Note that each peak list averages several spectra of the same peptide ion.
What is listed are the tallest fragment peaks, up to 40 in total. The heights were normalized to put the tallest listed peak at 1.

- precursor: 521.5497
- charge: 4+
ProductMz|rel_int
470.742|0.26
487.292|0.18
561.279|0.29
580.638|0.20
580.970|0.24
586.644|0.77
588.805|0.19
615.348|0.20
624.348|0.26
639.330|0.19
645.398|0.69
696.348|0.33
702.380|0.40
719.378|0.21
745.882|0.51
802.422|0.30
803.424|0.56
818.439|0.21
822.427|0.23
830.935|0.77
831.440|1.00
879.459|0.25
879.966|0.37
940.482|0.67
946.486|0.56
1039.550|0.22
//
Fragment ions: 487.292 = y4, 615.348 = y5, 702.380 = y6, 803.424 = y7, 940.482 = y8, 470.742 = y8²⁺, 1039.550 = y9, 588.805 = y10²⁺, 639.330 = y11²⁺, 696.348 = y12²⁺, 745.882 = y13²⁺, 802.422 = y14²⁺, 830.935 = y15²⁺, 879.459 = y16²⁺, 586.644 = y16³⁺, 822.427 = y15-NH3²⁺, 831.440 = y15²⁺ isotope, 879.966 = y16²⁺ isotope
Best match: IVLPGLVNTHVHTSQQLAR, firm
Modified residues: none
Theoretical neutral mass: 2082.1698 Da
Matched intensity: 74%
Stretches of unproven order: I1-L3, Q16-R19

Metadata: The sample material stems from Zea mays. Spectra were acquired by CID fragmentation.